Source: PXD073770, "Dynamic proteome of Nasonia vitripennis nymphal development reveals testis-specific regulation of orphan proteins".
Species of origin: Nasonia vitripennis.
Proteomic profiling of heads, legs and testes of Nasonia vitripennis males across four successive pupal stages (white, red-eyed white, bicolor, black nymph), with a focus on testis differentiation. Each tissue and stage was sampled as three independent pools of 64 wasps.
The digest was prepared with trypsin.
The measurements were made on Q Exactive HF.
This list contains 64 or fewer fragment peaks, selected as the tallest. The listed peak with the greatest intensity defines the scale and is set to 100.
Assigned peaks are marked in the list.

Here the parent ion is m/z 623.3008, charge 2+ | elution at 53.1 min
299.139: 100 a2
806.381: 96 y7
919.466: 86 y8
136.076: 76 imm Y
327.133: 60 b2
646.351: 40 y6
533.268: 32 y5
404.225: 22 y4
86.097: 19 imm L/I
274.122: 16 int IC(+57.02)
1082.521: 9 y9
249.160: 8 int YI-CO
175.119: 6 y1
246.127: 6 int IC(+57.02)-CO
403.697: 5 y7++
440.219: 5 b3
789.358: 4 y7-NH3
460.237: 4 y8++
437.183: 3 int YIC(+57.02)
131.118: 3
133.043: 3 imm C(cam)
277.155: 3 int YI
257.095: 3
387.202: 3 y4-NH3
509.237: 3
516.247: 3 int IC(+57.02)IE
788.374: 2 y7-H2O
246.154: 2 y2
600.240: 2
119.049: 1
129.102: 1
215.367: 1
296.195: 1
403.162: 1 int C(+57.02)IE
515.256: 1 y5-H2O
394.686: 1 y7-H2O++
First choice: YYIC(+57.02)IEGTAR
Reliability: high
PTMs: carbamidomethylation on C4; Theoretical neutral mass: 1244.5860 Da; Share of listed intensity explained: 98%; Cleavages seen: 8 of 9; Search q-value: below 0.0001; Measured neutral mass: 1244.587 Da